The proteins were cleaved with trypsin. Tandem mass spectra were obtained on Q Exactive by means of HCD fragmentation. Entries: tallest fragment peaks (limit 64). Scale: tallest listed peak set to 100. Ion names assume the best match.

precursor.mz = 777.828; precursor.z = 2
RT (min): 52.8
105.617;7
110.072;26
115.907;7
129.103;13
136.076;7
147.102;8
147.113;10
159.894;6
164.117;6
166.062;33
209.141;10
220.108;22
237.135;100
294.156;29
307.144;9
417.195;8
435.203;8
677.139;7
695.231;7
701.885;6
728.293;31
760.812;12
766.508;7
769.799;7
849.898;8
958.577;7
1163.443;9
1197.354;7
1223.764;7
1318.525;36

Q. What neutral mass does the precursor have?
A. 1553.641 Da. Working: subtract the proton mass 1.00728 from the m/z, then multiply by 2.

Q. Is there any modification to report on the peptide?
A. Yes, specifically carbamidomethylation on C7 and carbamidomethylation on C12.

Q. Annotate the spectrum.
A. 147.11 (y1 +K), 307.14 (y2 +C[+57.0215]), 435.20 (y3 +Q), 1318.53 (y11), 728.29 (y12^2 +H), 237.14 (b2 +VH), 294.16 (b3 +G), 129.10 (y1-H2O), 417.20 (y3-H2O), 209.14 (a2), 110.07 (H immonium)

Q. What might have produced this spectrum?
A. VHGVDSC[+57.0215]MSFQC[+57.0215]K - 0.99

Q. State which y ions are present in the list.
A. y1, y2, y3, y11 and y12.

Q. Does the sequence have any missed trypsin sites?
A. None were missed.

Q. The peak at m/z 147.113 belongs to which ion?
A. Peak at m/z 147.113, assigned y1: the last residue (K), charge 1+.